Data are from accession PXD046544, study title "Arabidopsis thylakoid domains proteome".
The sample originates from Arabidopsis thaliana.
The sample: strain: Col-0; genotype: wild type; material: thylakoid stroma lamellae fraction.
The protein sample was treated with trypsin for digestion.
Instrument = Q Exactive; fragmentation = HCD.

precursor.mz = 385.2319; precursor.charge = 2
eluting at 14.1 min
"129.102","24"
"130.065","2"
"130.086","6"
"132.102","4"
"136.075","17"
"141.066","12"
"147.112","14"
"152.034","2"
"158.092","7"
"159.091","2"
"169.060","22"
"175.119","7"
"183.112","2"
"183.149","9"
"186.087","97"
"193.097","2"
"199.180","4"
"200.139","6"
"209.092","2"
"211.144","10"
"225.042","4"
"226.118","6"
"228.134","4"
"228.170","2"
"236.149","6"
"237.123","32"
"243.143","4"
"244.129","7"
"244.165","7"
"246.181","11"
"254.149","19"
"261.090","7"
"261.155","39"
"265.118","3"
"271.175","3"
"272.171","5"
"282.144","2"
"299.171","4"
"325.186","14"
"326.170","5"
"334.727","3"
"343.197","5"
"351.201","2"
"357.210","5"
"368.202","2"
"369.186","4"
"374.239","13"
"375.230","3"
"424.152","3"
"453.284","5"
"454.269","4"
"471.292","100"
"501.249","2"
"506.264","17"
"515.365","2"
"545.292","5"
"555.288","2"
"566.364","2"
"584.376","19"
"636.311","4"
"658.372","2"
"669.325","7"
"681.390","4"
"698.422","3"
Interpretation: ANIPLNK (99%)
PTMs: none
Formula: C34H60N10O10
Mass error: -0.2 ppm
Matched intensity: 66%
Backbone bonds with an ion: 6 of 6
Source protein: Serine protease SPPA, chloroplastic (SPPA, Q9C9C0)
Position in protein: 593-599
Residues the ladder does not order: none
Fragment ions: {"y1-H2O": 129.10, "y1-NH3": 130.09, "y1": 147.11, "a2": 158.09, "b2-NH3": 169.06, "internal-IP-CO": 183.15, "b2": 186.09, "internal-NI-CO": 200.14, "internal-IP": 211.14, "internal-NI": 228.13, "y4 2+": 236.15, "y2-H2O": 243.14, "y2-NH3": 244.13, "y2": 261.16, "a3": 271.18, "b3-NH3": 282.14, "b3": 299.17, "internal-NIP": 325.19, "y3-NH3": 357.21, "y3": 374.24, "y4-H2O": 453.28, "y4-NH3": 454.27, "y4": 471.29, "y5": 584.38, "y6-NH3": 681.39, "y6": 698.42}